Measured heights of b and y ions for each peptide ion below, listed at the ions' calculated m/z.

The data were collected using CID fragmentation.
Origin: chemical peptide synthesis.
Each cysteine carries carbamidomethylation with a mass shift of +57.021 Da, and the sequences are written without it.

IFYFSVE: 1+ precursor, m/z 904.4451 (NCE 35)
261.160 16 b2
334.161 47 y3
424.223 125 b3
481.229 140 y4
571.292 187 b4
644.293 390 y5
658.324 250 b5
757.392 999 b6
791.361 31 y6

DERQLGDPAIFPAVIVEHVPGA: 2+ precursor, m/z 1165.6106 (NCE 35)
699.342 178 b6
755.388 44 b14(2+)
814.369 999 b7
925.986 22 b17(2+)
982.459 22 b9
994.515 333 b18(2+)
1088.610 44 y11
1095.543 155 b10
1108.097 111 y21(2+)
1235.678 67 y12
1242.611 178 b11
1509.770 67 b14
1516.852 444 y15
1622.854 44 b15
1721.922 44 b16
1850.965 111 b17

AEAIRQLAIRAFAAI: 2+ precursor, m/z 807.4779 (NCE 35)
272.124 25 b3
541.309 63 b5
561.841 126 b10(2+)
597.359 38 b11(2+)
615.378 13 y11(2+)
648.383 101 y6
669.368 25 b6
670.893 38 b12(2+)
671.919 25 y12(2+)
706.412 89 b13(2+)
707.438 999 y13(2+)
741.931 101 b14(2+)
761.467 51 y7
771.959 25 y14(2+)
782.452 38 b7
832.504 76 y8
853.489 51 b8
945.588 76 y9
966.573 76 b9
1073.647 114 y10

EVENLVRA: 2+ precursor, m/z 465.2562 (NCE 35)
229.118 100 b2
246.156 999 y2
345.224 739 y3
351.201 110 y6(2+)
358.161 30 b3
400.735 10 y7(2+)
420.732 490 b7(2+)
458.309 210 y4
472.204 20 b4
572.352 180 y5
585.288 90 b5
684.356 110 b6
701.394 190 y6

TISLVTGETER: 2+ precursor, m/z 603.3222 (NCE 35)
175.119 20 y1
215.139 190 b2
302.171 70 b3
304.162 40 y2
396.198 20 y7(2+)
405.209 110 y3
415.255 110 b4
496.256 470 y9(2+)
514.324 270 b5
534.252 110 y4
552.798 20 y10(2+)
591.273 639 y5
615.371 90 b6
672.393 30 b7
692.321 999 y6
791.389 470 y7
801.435 40 b8
902.483 30 b9
904.473 110 y8
991.505 869 y9
1031.526 20 b10

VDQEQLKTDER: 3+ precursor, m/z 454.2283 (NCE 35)
175.119 20 y1
215.103 120 b2
304.162 300 y2
324.669 40 y5(2+)
343.161 20 b3
381.211 30 y6(2+)
421.224 30 b7(2+)
445.241 50 y7(2+)
472.204 10 b4
509.762 150 y8(2+)
520.236 130 y4
529.262 270 b9(2+)
573.791 999 y9(2+)
631.305 639 y10(2+)
713.346 30 b6

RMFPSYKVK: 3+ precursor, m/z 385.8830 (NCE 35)
147.113 40 y1
246.181 40 y2
266.639 40 b4(2+)
269.173 50 y4(2+)
288.149 180 b2
310.155 40 b5(2+)
361.216 220 y6(2+)
374.276 999 y3
435.217 659 b3
505.268 220 b8(2+)
537.340 220 y4
619.302 50 b5
624.372 170 y5
721.424 40 y6
782.365 30 b6